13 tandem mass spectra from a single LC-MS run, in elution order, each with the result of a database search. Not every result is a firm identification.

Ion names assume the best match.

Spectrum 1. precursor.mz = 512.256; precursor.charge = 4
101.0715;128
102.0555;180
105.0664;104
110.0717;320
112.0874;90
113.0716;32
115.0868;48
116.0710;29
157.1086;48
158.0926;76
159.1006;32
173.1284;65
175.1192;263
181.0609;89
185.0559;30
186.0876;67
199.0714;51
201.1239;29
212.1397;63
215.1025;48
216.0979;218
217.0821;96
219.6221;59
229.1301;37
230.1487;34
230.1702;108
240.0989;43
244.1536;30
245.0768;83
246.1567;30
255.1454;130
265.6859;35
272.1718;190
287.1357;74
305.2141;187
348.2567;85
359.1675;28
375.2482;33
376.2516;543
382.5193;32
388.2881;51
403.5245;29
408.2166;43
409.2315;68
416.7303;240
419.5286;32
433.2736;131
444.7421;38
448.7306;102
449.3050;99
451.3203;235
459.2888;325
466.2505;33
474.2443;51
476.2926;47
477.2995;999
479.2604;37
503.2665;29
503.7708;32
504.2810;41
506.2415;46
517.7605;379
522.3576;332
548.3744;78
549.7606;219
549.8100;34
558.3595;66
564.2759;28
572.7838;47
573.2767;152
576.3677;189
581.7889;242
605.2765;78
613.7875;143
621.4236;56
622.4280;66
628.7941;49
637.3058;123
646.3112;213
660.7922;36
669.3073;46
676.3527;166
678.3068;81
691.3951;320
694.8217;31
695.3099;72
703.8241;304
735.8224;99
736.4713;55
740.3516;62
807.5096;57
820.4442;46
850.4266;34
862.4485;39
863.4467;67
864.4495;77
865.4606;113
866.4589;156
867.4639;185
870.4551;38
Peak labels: y1 = 175.1192, y2 = 272.1718, y3 = 409.2315, y5^3 = 215.1025, y6 = 740.3516, y7^2 = 448.7306, y8^2 = 506.2415, y9^2 = 549.7606, y10^2 = 613.7875, y11^2 = 678.3068, y12^2 = 735.8224, b1 = 376.2516, b2 = 477.2995, b3 = 576.3677, b4 = 691.3951, b5 = 820.4442, y1-18 = 157.1086, y1-17 = 158.0926, y2-17 = 255.1454, y6-64 = 676.3527, y7-64^2 = 416.7303, y8-64^2 = 474.2443, y9-64^2 = 517.7605, y10-64^2 = 581.7889, y10-17^2 = 605.2765, y11-64^2 = 646.3112, y11-18^2 = 669.3073, y12-64^2 = 703.8241, b2-18 = 459.2888, b3-18 = 558.3595, a1 = 348.2567, a2 = 449.3050, a3 = 548.3744, internal TV-28 = 173.1284, internal TV = 201.1239, internal QS = 216.0979, internal DE-28 = 217.0821, internal DE = 245.0768, internal SDR = 359.1675, Imm-Q = 101.0715, Imm-E = 102.0555, Imm-H = 110.0717, Imm-R-17 = 112.0874, intact tag = 305.2141
Putative peptide: (tmtpro)-ATVDEQSDRPSM(ox)HPR, probability 0.99

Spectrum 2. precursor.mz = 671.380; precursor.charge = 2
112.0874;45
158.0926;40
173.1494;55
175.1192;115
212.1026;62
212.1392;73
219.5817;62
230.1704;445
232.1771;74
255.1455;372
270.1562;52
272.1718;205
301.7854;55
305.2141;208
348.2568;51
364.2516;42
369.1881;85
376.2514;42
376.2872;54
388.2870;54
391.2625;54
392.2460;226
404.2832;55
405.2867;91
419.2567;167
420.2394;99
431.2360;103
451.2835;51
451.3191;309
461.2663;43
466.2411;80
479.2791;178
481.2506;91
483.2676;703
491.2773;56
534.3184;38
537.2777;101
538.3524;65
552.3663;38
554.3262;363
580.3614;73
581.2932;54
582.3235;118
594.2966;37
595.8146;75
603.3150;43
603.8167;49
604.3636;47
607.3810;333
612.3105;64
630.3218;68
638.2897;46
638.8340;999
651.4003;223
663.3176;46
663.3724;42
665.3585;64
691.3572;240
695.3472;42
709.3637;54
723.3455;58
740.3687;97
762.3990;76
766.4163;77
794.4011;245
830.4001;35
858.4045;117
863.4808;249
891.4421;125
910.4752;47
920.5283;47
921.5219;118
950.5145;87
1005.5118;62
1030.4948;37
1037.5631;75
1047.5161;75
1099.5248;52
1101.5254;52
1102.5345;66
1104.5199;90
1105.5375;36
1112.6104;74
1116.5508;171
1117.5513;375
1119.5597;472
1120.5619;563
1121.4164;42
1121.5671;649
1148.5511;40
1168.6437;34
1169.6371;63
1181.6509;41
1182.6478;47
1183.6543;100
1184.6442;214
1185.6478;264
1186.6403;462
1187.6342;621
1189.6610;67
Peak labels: y1 = 451.3191, y2 = 580.3614, y3 = 651.4003, y4 = 766.4163, y5 = 863.4808, y6 = 950.5145, b1 = 392.2460, b2 = 479.2791, b4 = 691.3572, b5 = 762.3990, b6 = 891.4421, b2-18 = 461.2663, a1 = 364.2516, a2 = 451.2835, intact tag = 305.2141
Putative peptide: (tmtpro)-SSPDAEK(tmtpro), probability 0.90
Further peaks fit a co-eluting peptide: (tmtpro)-EGIPPDQQR (2+, m/z 672.37): y1 = 175.1192, y3 = 431.2360, b2 = 491.2773, b3 = 604.3636, y6 = 740.3687, y8 = 910.4752

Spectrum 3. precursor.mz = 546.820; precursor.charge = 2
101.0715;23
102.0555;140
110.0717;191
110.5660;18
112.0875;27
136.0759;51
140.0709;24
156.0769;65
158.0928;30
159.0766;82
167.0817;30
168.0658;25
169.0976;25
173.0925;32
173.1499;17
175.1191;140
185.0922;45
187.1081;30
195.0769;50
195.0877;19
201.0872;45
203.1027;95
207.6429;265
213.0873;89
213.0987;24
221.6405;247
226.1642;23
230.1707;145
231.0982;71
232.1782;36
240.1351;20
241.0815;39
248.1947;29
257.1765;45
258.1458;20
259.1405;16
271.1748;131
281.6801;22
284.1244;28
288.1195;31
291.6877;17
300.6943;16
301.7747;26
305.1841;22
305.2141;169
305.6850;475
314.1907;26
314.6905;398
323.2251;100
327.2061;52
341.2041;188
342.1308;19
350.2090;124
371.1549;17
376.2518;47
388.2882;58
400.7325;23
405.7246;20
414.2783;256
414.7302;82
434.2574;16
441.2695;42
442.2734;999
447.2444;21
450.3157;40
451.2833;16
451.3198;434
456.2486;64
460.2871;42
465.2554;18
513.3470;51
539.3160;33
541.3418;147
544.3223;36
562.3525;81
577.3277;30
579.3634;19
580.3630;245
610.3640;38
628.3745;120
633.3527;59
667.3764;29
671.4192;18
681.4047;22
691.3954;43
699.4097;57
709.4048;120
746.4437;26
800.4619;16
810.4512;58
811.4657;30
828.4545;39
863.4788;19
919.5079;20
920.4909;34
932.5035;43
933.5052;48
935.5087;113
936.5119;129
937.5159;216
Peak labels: y1 = 175.1191, y4 = 460.2871, b1 = 376.2518, b3 = 633.3527, b4 = 746.4437, y1-17 = 158.0928, y2-17 = 259.1405, y4-18 = 442.2734, y4-18^2 = 221.6405, Imm-Q = 101.0715, Imm-E = 102.0555, Imm-R-17 = 112.0875, intact tag = 305.2141
Putative peptide: (tmtpro)-AQEIATR, probability 0.80
Further peaks fit a co-eluting peptide: (tmtpro)-HVSAETEEK(tmtpro) (3+, m/z 546.64): y1 = 451.3198, b2 = 541.3418, y2 = 580.3630, b3 = 628.3745, b4 = 699.4097, y3 = 709.4048, y4 = 810.4512, b5 = 828.4545

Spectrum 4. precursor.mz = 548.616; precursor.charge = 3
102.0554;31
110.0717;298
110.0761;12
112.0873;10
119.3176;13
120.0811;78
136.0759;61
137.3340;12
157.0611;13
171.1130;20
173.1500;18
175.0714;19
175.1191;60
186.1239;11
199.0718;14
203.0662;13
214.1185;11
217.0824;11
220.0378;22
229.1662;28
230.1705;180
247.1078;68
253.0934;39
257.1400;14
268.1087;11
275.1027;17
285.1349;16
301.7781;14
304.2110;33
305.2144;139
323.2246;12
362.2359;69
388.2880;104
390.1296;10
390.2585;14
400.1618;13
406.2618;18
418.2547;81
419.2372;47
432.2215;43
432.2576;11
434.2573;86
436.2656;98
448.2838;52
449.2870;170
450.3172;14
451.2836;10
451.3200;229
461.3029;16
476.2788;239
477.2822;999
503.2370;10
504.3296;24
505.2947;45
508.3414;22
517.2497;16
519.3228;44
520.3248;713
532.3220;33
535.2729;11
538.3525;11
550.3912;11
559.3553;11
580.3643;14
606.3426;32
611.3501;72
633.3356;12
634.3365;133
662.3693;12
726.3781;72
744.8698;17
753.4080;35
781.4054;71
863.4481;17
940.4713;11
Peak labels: y1 = 451.3200, y2 = 611.3501, y3 = 726.3781, y4^2 = 432.2215, b1 = 434.2573, b2 = 505.2947, b3 = 634.3365, b4 = 781.4054, b6^2 = 517.2497, a1 = 406.2618, a3 = 606.3426, a4 = 753.4080, internal FHD = 400.1618, Imm-E = 102.0554, Imm-H = 110.0717, Imm-F = 120.0811, intact tag = 305.2144
Putative peptide: (tmtpro)-EAEFHDC(cam)K(tmtpro), probability 0.99

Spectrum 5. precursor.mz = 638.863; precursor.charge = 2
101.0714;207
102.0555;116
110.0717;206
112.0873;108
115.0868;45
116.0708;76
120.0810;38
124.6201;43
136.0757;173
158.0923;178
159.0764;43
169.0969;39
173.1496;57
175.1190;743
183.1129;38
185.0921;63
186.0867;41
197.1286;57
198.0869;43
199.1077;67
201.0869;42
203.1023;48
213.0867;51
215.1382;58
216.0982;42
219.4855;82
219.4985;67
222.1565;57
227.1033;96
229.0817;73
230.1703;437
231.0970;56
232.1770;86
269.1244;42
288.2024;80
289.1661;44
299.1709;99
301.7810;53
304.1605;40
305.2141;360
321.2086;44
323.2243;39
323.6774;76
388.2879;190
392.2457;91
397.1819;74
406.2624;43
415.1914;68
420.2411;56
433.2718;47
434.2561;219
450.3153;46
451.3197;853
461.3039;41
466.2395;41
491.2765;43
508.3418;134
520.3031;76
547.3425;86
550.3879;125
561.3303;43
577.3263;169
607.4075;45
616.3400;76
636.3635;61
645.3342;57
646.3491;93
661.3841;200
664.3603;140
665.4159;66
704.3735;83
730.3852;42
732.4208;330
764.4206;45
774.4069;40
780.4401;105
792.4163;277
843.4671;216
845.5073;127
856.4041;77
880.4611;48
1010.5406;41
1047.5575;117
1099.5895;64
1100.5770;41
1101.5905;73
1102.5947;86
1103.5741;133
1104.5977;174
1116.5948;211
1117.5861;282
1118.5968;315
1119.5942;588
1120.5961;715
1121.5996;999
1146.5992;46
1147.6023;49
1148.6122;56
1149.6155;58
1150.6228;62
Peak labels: y1 = 175.1190, y2 = 304.1605, y5 = 616.3400, y6 = 730.3852, y7 = 843.4671, b1 = 434.2561, b2 = 547.3425, b3 = 661.3841, b4 = 732.4208, b5 = 845.5073, b7 = 1102.5947, y1-17 = 158.0923, y3-17 = 415.1914, a1 = 406.2624, Imm-Q = 101.0714, Imm-E = 102.0555, Imm-R-17 = 112.0873, intact tag = 305.2141
Putative peptide: (tmtpro)-ELNAIQER, probability 0.99

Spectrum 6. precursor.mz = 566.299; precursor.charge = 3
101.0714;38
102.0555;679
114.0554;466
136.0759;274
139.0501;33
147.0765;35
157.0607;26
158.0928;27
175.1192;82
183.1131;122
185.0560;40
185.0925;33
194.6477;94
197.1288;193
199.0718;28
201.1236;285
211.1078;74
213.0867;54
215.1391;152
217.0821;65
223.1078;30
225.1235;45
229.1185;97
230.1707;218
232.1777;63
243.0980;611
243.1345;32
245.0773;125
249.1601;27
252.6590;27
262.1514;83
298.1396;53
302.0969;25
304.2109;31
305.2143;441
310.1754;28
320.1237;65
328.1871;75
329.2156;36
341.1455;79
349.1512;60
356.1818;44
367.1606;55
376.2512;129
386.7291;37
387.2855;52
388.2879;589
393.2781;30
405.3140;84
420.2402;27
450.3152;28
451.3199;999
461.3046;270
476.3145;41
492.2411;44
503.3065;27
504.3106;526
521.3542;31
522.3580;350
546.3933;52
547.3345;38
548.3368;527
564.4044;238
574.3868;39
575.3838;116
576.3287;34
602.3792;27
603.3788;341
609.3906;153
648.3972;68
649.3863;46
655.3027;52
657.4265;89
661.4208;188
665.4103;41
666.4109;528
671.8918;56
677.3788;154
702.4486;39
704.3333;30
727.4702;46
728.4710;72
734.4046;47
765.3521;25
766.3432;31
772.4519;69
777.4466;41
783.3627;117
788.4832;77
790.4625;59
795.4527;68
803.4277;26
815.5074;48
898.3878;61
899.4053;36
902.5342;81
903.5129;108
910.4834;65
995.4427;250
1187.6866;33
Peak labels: y1 = 175.1192, y2 = 262.1514, y4 = 492.2411, y5 = 655.3027, y6 = 783.3627, y7 = 898.3878, y8 = 995.4427, b1 = 376.2512, b2 = 504.3106, b3 = 603.3788, b4 = 702.4486, y1-17 = 158.0928, y6-18 = 765.3521, y6-17 = 766.3432, a2 = 476.3145, a3 = 575.3838, Imm-Q = 101.0714, Imm-E = 102.0555, Imm-Y = 136.0759, intact tag = 305.2143
Putative peptide: (tmtpro)-AQVVPDQYTESR, probability 0.99

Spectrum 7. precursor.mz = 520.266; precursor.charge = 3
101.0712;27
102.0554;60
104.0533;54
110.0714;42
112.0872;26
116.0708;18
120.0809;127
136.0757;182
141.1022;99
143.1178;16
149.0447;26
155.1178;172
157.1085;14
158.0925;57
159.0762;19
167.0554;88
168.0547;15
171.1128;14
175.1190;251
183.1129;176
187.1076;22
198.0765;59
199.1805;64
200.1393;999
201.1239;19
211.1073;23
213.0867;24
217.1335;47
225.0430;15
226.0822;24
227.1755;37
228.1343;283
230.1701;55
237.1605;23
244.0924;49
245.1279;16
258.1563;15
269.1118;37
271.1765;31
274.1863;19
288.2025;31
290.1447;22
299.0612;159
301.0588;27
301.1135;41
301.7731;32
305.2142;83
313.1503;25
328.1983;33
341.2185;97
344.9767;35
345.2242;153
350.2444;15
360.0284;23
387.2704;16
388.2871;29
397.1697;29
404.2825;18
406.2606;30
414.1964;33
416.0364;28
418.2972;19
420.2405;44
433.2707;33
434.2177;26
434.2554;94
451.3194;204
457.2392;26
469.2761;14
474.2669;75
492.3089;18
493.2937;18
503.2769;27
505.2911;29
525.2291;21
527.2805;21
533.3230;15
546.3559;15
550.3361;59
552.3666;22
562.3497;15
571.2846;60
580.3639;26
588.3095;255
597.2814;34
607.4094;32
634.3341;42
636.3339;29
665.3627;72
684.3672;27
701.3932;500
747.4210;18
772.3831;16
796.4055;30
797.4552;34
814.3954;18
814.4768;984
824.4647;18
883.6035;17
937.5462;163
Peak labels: y1 = 175.1190, y2 = 288.2025, y3 = 387.2704, y4 = 550.3361, y5 = 665.3627, y6 = 796.4055, b1 = 434.2554, y1-18 = 157.1085, y1-17 = 158.0925, y2-17 = 271.1765, b2-18 = 503.2769, a1 = 406.2606, a2 = 493.2937, Imm-Q = 101.0712, Imm-E = 102.0554, Imm-M = 104.0533, Imm-R-17 = 112.0872, Imm-Y = 136.0757, intact tag = 305.2142
Putative peptide: (tmtpro)-ESNQMDYVIR, probability 0.90

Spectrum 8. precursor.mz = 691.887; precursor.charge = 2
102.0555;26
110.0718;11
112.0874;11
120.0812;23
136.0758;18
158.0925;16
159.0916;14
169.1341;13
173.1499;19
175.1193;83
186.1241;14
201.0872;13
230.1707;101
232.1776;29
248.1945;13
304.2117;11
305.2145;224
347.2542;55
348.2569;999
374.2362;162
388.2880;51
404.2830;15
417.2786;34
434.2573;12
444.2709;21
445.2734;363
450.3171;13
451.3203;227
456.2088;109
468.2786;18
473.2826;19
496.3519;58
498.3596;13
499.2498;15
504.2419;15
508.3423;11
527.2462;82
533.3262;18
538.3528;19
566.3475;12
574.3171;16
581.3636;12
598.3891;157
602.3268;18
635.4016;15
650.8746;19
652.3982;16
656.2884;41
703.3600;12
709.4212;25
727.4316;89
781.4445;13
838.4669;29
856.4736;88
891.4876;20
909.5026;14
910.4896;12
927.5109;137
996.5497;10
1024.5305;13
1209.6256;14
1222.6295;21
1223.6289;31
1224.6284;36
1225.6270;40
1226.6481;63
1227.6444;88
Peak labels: y1 = 175.1193, y4 = 473.2826, y5 = 602.3268, b1 = 468.2786, b2 = 581.3636, b3 = 652.3982, b4 = 781.4445, b5 = 910.4896, b6 = 1024.5305, y1-17 = 158.0925, Imm-E = 102.0555, Imm-R-17 = 112.0874, Imm-Y = 136.0758, intact tag = 305.2145
Putative peptide: (tmtpro)-YLAEENLAR, probability 0.90

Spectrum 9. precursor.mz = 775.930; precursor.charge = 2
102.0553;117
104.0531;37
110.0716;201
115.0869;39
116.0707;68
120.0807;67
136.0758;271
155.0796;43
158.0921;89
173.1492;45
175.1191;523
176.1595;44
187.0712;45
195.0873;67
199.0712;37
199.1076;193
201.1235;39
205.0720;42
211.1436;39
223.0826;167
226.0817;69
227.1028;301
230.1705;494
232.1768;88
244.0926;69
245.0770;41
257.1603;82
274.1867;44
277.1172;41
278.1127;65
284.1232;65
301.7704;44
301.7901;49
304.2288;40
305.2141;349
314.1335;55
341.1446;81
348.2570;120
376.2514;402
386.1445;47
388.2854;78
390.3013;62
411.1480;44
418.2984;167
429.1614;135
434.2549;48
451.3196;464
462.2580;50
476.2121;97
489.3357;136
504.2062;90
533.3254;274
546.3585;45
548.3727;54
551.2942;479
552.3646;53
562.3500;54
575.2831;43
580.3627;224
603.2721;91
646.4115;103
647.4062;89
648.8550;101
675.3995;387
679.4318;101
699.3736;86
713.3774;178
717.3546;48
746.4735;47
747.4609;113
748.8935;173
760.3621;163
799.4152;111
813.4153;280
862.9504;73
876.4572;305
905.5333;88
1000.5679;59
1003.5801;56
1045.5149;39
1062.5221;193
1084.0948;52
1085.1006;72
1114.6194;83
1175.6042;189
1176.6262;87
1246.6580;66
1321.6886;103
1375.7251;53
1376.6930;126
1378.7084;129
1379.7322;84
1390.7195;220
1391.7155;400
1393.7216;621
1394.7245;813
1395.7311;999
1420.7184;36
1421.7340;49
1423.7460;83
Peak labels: y1 = 175.1191, y2 = 274.1867, y5 = 551.2942, y8 = 876.4572, y10 = 1062.5221, y11 = 1175.6042, b1 = 376.2514, b2 = 489.3357, b3 = 546.3585, b4 = 675.3995, b7 = 1000.5679, y1-17 = 158.0921, y2-17 = 257.1603, y7-17 = 760.3621, a1 = 348.2570, a4 = 647.4062, internal EGG-18 = 226.0817, internal EGG = 244.0926, internal GGY = 278.1127, internal PEG = 284.1232, internal PEGG = 341.1446, internal PEGGY = 504.2062, Imm-E = 102.0553, Imm-Y = 136.0758, intact tag = 305.2141
Putative peptide: (tmtpro)-ALGEVPEGGYVR, probability 0.99

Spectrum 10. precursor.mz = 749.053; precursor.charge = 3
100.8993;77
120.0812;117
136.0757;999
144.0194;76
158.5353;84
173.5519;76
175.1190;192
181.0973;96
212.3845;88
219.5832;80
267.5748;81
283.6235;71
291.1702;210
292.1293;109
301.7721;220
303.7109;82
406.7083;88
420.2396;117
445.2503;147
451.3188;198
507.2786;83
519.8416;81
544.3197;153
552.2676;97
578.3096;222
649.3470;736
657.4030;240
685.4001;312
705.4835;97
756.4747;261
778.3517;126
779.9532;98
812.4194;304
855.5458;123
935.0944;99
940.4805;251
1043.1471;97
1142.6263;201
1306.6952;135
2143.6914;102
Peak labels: y1 = 175.1190, y4 = 445.2503, y5 = 544.3197, y6 = 657.4030, y7 = 756.4747, y8 = 855.5458, y11 = 1142.6263, b1 = 420.2396, b2 = 507.2786, b3 = 578.3096, b4 = 649.3470, b5 = 812.4194, b6 = 940.4805, internal YQ = 292.1293, Imm-Y = 136.0757
Putative peptide: (tmtpro)-DSAAYQYGDDVVIVAAQR, probability 0.99

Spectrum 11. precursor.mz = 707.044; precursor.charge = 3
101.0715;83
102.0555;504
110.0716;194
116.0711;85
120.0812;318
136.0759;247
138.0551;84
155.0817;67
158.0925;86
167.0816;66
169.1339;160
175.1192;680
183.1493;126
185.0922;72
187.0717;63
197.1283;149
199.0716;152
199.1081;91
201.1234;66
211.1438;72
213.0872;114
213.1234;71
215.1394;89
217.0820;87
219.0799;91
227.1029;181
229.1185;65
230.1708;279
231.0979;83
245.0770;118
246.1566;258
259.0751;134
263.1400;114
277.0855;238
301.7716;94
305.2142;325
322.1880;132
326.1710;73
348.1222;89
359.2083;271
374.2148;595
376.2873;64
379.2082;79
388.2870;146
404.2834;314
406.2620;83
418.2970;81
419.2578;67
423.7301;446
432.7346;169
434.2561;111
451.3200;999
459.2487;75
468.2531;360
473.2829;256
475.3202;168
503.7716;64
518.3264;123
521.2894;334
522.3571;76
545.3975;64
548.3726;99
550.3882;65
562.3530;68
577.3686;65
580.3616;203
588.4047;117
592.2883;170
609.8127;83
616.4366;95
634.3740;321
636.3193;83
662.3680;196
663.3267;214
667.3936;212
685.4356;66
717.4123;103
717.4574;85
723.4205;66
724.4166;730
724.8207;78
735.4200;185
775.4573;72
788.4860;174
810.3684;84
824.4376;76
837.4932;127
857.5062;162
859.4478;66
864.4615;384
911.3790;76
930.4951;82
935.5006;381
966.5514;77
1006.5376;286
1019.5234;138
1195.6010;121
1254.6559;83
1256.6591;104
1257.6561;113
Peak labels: y1 = 451.3200, y2 = 580.3616, y3 = 667.3936, y4 = 724.4166, y5 = 837.4932, y5^2 = 419.2578, y6 = 966.5514, b1 = 406.2620, b2 = 521.2894, b3 = 634.3740, b4 = 735.4200, b5 = 864.4615, b6 = 935.5006, b7 = 1006.5376, y2-18 = 562.3530, b4-18 = 717.4123, internal AM(ox)E = 348.1222, Imm-E = 102.0555, intact tag = 305.2142
Putative peptide: (tmtpro)-TDITEAAM(ox)ELGSEK(tmtpro), probability 0.99

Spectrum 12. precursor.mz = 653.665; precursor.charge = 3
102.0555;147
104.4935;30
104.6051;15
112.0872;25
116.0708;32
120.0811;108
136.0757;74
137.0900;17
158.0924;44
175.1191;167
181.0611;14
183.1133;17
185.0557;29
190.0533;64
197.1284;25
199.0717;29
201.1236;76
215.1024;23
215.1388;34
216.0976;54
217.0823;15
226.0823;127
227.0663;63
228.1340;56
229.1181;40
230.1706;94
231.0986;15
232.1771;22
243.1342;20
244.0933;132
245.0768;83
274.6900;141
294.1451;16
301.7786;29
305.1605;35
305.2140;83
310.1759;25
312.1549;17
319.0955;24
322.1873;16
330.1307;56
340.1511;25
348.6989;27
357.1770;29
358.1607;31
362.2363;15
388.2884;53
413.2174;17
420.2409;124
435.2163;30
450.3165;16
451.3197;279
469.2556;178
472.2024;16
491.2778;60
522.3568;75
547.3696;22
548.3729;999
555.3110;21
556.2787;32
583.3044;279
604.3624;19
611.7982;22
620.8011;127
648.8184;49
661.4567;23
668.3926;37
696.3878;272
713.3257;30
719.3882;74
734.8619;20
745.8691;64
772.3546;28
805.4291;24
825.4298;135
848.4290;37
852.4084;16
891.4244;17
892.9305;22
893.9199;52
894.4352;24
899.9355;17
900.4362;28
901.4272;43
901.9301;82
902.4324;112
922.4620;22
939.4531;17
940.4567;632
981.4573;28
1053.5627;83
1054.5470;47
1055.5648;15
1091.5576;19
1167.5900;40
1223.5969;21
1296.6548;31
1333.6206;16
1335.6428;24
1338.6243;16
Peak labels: y1 = 175.1191, y2 = 322.1873, y3 = 469.2556, y5 = 713.3257, y6^2 = 435.2163, y8^2 = 556.2787, y9^2 = 620.8011, y11^2 = 734.8619, b1 = 362.2363, b2 = 491.2778, b3 = 604.3624, b4 = 719.3882, b5 = 848.4290, b10^2 = 745.8691, b12^2 = 892.9305, y1-17 = 158.0924, y2-17 = 305.1605, y9-18^2 = 611.7982, Imm-E = 102.0555, Imm-R-17 = 112.0872, Imm-F = 120.0811, intact tag = 305.2140
Putative peptide: (tmtpro)-GELDELEREDFFR, probability 0.99
Further peaks fit a co-eluting peptide: (tmtpro)-DYLEDINEIPK(tmtpro) (3+, m/z 653.03): y1 = 451.3197, y2 = 548.3729, b2 = 583.3044, y3 = 661.4567, b3 = 696.3878, b4 = 825.4298, b5 = 940.4567, b7 = 1167.5900

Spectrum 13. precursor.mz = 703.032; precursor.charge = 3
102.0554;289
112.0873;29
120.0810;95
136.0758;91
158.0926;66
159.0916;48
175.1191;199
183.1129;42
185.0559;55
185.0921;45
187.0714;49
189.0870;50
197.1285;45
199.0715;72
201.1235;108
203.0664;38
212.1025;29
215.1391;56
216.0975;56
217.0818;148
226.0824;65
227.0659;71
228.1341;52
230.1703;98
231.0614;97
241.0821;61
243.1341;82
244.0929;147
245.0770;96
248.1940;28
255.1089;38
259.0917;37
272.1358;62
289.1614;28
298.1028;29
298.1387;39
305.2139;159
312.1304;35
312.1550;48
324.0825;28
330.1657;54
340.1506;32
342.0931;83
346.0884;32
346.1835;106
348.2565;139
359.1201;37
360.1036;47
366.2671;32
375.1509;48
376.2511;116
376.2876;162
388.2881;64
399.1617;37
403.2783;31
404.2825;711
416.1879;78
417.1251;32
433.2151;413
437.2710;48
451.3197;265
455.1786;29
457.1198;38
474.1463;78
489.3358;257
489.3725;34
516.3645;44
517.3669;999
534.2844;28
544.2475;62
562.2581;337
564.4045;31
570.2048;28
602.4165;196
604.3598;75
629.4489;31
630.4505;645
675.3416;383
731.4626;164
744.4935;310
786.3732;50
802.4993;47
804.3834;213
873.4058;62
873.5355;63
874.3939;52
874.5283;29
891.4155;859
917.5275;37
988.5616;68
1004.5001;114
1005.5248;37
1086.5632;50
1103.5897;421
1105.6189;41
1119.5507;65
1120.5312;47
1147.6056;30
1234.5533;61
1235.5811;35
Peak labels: y1 = 175.1191, y2 = 289.1614, y3 = 346.1835, y4 = 433.2151, y5 = 562.2581, y6 = 675.3416, y7 = 804.3834, y8 = 891.4155, y9 = 1004.5001, y11 = 1234.5533, b1 = 404.2825, b2 = 517.3669, b3 = 630.4505, b4 = 744.4935, b5 = 873.5355, b6 = 988.5616, b7 = 1103.5897, y1-17 = 158.0926, y2-17 = 272.1358, y4-17 = 416.1879, y5-18 = 544.2475, y7-18 = 786.3732, y8-18 = 873.4058, y8-17 = 874.3939, b7-17 = 1086.5632, a1 = 376.2876, a2 = 489.3725, internal IS-18 = 183.1129, internal SE-28 = 189.0870, internal SE-18 = 199.0715, internal IS = 201.1235, internal DD-28 = 203.0664, internal EL-28 = 215.1391, internal NE-28 = 216.0975, internal SE = 217.0818, internal NE-18 = 226.0824, internal ED-18 = 227.0659, internal LN = 228.1341, internal DD = 231.0614, internal EL = 243.1341, internal NE = 244.0929, internal ED = 245.0770, internal ISE-18 = 312.1550, internal ISE = 330.1657, internal EDD-18 = 342.0931, internal NED = 359.1201, internal EDD = 360.1036, internal NEDD = 474.1463, Imm-E = 102.0554, Imm-R-17 = 112.0873, intact tag = 305.2139
Putative peptide: (tmtpro)-VLLNEDDISELESGNR, probability 0.99

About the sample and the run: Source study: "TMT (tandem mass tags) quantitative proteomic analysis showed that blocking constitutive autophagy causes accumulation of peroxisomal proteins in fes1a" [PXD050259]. Species: Arabidopsis thaliana. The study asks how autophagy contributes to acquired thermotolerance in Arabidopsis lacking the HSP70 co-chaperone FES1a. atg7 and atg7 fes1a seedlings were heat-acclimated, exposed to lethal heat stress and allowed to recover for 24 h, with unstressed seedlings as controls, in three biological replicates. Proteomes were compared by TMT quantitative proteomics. Proteolysis: trypsin. Fragment spectra were generated by HCD and measured on Q Exactive HF.